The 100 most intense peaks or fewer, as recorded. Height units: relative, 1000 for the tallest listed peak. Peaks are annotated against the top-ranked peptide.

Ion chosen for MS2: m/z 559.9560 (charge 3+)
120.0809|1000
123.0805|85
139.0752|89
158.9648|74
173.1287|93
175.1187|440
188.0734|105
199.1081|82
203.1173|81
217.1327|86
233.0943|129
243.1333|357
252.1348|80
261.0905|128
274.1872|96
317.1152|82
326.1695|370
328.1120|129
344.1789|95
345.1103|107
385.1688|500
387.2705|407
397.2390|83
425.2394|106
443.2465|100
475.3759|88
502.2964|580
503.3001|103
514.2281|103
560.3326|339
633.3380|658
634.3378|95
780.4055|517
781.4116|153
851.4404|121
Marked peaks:
y1 +R	175.1187
y2 +V	274.1872
y3 +L	387.2705
y4 +D	502.2964
y5 +M	633.3380
y6 +F	780.4055
y7 +A	851.4404
b2 +IE	243.1333
b3 +T	344.1789
b4 +V	443.2465
b3-H2O	326.1695
b4-H2O	425.2394
internal PT	199.1081
internal PTAD	385.1688
Imm-F	120.0809
y4 13C	503.3001
y5 13C	634.3378
y6 13C	781.4116
Candidate: IETVPTADAFMDLVR (confident)
Modified residues: none; Calculated mass: 1676.8444 Da; Precursor mass error: +1.1 ppm; Intensity explained: 75%; Backbone bonds with an ion: 10 of 14; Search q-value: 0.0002; Taxon: Mus musculus; Residues whose order the peaks leave open: I1-E2, P5-D8

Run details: organism=Mus musculus. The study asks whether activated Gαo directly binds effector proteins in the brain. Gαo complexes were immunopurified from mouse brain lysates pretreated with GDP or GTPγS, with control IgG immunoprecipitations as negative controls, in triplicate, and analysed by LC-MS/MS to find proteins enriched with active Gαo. The digesting enzyme was trypsin. Spectra were acquired on Q Exactive Plus.